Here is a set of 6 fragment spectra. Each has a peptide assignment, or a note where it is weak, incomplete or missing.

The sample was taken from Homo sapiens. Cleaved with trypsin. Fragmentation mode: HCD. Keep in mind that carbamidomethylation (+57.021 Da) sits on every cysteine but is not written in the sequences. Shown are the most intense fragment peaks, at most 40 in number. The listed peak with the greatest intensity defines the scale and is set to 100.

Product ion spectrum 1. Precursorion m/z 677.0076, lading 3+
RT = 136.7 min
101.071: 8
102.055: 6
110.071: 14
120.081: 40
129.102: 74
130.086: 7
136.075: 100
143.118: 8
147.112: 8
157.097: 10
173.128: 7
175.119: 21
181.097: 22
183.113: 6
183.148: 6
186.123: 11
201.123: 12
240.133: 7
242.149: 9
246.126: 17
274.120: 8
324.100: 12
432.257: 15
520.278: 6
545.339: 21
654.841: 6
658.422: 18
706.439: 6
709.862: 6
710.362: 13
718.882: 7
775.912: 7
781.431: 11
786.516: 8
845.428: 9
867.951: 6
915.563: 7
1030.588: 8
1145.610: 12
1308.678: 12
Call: GVYCLQYDDEKIISGLR, probability 99%
Assigned peaks:
101.07	Q immonium
102.06	E immonium
129.10	a2
136.08	Y immonium
157.10	b2
173.13	internal IS-CO
175.12	y1
183.11	internal IS-H2O
201.12	internal IS
242.15	internal LQ
246.13	internal CL-CO
274.12	internal CL
324.10	internal YC
432.26	y4
545.34	y5
654.84	y11 2+
658.42	y6
709.86	y12-H2O 2+
710.36	y12-NH3 2+
786.52	y7
915.56	y8
1030.59	y9
1145.61	y10
1308.68	y11

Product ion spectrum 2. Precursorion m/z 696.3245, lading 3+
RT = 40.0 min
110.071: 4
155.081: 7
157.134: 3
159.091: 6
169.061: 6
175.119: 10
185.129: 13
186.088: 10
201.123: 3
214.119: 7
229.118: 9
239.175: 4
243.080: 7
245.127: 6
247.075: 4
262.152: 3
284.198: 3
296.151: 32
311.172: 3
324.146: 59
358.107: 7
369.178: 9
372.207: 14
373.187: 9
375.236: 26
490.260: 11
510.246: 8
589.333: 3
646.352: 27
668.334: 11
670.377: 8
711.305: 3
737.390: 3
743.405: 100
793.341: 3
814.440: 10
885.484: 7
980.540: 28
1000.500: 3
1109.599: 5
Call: GQVGGDVN(deam)VEMDAAPGVDLSR, probability 85% or GQVGGDVNVEMDAAPGVDLSR picked at isotope +1, probability 5%
Assigned peaks (top candidate):
155.08	internal PG
169.06	b2-NH3
175.12	y1
186.09	b2
201.12	internal LS
214.12	internal VGG
229.12	internal VE
245.13	y2-NH3
247.08	internal MD
262.15	y2
369.18	internal PGVD
372.21	y7 2+
375.24	y3
490.26	y4
589.33	y5
646.35	y6
711.31	b8-NH3
743.41	y7
814.44	y8
885.48	y9
1000.50	y10

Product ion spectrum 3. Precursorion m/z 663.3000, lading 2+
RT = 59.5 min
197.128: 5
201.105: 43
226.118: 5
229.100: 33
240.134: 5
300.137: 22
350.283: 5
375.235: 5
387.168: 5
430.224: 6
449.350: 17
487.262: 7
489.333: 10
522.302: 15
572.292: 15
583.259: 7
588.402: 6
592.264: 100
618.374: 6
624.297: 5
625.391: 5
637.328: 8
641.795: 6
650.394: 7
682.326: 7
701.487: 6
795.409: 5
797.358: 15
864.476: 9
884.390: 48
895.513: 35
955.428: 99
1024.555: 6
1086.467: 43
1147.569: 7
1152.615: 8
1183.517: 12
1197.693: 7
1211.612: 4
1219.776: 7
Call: (carb)-VPMASCDFSIR, probability 99%
Assigned peaks:
201.11	internal PM-CO
229.10	internal PM
240.13	b2
300.14	internal PMA
375.24	y3
387.17	internal PMAS
522.30	y4
583.26	y10-H2O 2+
592.26	y10 2+
637.33	y5
797.36	y6
884.39	y7
955.43	y8
1086.47	y9
1183.52	y10

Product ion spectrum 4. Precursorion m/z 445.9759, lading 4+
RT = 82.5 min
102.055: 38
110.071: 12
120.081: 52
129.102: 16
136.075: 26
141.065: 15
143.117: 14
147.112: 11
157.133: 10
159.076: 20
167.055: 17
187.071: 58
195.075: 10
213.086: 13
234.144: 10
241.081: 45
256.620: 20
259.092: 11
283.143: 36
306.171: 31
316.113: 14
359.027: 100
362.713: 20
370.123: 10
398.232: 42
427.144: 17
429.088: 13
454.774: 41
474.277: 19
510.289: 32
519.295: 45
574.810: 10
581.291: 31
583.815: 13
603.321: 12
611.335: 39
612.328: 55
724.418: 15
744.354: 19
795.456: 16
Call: EEEGIGEELAIHNRGK, probability 99%
Assigned peaks:
102.06	a1
110.07	H immonium
129.10	y1-H2O
147.11	y1
159.08	internal EG-CO
187.07	internal EG
241.08	b2-H2O
259.09	b2
306.17	y5 2+
316.11	internal EEG
362.71	y6 2+
370.12	b3-H2O
398.23	y7 2+
427.14	b4-H2O
454.77	y8 2+
474.28	y4
510.29	y9-H2O 2+
519.30	y9 2+
574.81	y10-H2O 2+
583.82	y10 2+
603.32	y11-H2O 2+
611.34	y5
612.33	y11 2+
724.42	y6
795.46	y7

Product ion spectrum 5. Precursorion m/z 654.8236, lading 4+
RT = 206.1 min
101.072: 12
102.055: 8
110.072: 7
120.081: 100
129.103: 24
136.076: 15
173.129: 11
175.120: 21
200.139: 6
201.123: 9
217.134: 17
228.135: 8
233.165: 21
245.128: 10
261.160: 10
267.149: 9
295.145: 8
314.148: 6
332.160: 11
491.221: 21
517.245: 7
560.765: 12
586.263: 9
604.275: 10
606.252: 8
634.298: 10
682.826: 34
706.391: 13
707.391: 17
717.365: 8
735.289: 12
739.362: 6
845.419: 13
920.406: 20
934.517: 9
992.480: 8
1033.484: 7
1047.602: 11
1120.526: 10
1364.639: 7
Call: KCDISLQFFLPFSLGKEDGSGDR, probability 99%
Assigned peaks:
101.07	Q immonium
102.06	E immonium
120.08	F immonium
173.13	internal IS-CO
175.12	y1
201.12	internal IS
217.13	internal PF-CO
233.17	internal FL-CO
245.13	internal PF
261.16	internal FL
267.15	internal FF-CO
295.15	internal FF
314.15	internal PFS-H2O
332.16	internal PFS
491.22	y5
517.25	b4
560.77	y11 2+
586.26	b5-H2O
604.28	b5
606.25	y6
634.30	y12 2+
682.83	y13 2+
717.37	b6
735.29	y7
739.36	y14 2+
845.42	b7
920.41	y9
992.48	b8
1033.48	y10
1120.53	y11
1364.64	y13

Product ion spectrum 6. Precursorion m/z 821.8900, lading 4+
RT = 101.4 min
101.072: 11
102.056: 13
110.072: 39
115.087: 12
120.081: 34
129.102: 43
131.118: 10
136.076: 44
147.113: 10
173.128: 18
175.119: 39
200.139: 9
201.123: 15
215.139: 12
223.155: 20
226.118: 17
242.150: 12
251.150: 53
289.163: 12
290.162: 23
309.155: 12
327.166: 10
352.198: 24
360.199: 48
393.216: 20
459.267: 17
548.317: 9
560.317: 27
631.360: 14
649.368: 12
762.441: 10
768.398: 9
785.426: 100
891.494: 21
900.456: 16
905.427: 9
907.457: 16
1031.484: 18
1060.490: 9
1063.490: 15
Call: HLTPVTLELGGKN(deam)PCYVDDNCDPQTVANR, probability 50% or HLTPVTLELGGKNPCYVDDN(deam)CDPQTVANR, probability 35% or HLTPVTLELGGKNPCYVDDNCDPQTVANR picked at isotope +1, probability 15%
Assigned peaks (top candidate):
101.07	Q immonium
102.06	E immonium
110.07	H immonium
136.08	Y immonium
173.13	internal VT-CO
175.12	y1
201.12	internal VT
215.14	internal LT
223.16	a2
226.12	internal PQ
251.15	b2
289.16	y2
309.16	internal PQT-H2O
327.17	internal PQT
352.20	b3
360.20	y3
393.22	y7 2+
459.27	y4
548.32	b5
560.32	y5
631.36	b6-H2O
649.37	b6
768.40	y7-NH3
785.43	y7
891.49	b8
900.46	y8
1060.49	y9